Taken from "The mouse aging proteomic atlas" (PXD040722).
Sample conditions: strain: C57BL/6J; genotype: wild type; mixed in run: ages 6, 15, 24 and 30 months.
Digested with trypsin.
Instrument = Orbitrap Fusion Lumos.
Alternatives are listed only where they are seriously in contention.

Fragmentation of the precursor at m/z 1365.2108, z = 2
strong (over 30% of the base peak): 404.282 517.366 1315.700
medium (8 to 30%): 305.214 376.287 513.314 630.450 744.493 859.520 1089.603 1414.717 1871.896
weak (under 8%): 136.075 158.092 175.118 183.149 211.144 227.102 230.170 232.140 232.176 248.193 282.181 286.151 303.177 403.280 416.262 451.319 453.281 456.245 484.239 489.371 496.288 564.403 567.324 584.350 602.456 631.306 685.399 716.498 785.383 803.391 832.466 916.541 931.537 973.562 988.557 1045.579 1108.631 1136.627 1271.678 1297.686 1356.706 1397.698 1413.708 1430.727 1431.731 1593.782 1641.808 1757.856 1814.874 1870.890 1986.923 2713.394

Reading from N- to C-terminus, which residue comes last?
Arginine [R].

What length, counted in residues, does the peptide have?
23 residues in total.

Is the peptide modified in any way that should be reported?
Yes - a TMTpro tag on the N-terminus.

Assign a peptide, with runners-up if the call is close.
  (tmtpro)-VLLNDGGYYDPETGVFTAPLAGR (confidence 0.99)

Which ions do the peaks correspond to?
136.075: Y immonium, 158.092: y1-17, 175.118: y1, 183.149: int(PL-28), 211.144: int(PL), 227.102: int(PE), 232.140: y2, 282.181: int(APL), 286.151: y3-17, 303.177: y3, 305.214: intact tag, 376.287: a1, 404.282: b1, 416.262: y4, 456.245: int(LLND), 484.239: int(PETGV), 489.371: a2, 496.288: y5-17, 513.314: y5, 517.366: b2, 567.324: y6-17, 584.350: y6, 602.456: a3, 630.450: b3, 631.306: int(PETGVF), 685.399: y7, 716.498: a4, 744.493: b4, 832.466: y8, 859.520: b5, 916.541: b6, 931.537: y9, 973.562: b7, 988.557: y10, 1089.603: y11, 1108.631: a8, 1136.627: b8, 1297.686: y13-18, 1315.700: y13, 1356.706: p-17^2, 1397.698: b10-17, 1413.708: y14-17, 1414.717: b10, 1430.727: y14, 1593.782: y15, 1870.890: y18